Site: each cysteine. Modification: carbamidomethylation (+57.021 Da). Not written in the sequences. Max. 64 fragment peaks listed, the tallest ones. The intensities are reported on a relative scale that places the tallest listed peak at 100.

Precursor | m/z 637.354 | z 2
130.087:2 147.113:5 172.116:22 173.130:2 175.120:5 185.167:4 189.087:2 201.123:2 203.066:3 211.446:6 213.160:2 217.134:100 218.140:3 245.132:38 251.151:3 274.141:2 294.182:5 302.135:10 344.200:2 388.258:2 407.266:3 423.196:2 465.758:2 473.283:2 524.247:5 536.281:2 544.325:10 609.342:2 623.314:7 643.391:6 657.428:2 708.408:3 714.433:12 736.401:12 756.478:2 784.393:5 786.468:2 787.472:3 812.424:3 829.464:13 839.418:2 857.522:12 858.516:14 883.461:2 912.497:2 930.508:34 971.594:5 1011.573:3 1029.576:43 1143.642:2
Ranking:
  MIVTDGIHLFK | almost certain
Mods: none
Calculated monoisotopic mass: 1272.6900 Da
Share of listed intensity explained: 67%
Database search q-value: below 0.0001
Protein match: ADP/GDP-polyphosphate phosphotransferase (BruAb1_0323, Q57F61)
Protein positions: 190-200
Organism: Brucella abortus
Measured neutral mass: 1272.693 Da
Assignments: 217.134 = a2, 1029.576 = y9, 245.132 = b2, 930.508 = y8, 829.464 = y7, 714.433 = y6, 544.325 = y4, 294.182 = y2, 147.113 = y1, 185.167 = internal-IV-CO, 812.424 = y7-NH3, 218.140 = a2 isotope, 1011.573 = y9-H2O, 251.151 = internal-IH, 407.266 = y3, 912.497 = y8-H2O, 213.160 = internal-IV, 130.087 = y1-NH3, 173.130 = internal-VT-CO, 201.123 = internal-VT, 465.758 = y8^2, 344.200 = b3

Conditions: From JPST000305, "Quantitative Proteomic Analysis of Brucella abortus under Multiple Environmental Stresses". Species: Brucella abortus. Conditions of this sample: strain: 104-M; material: cells. Protein cleavage by trypsin. Instrument: Q Exactive.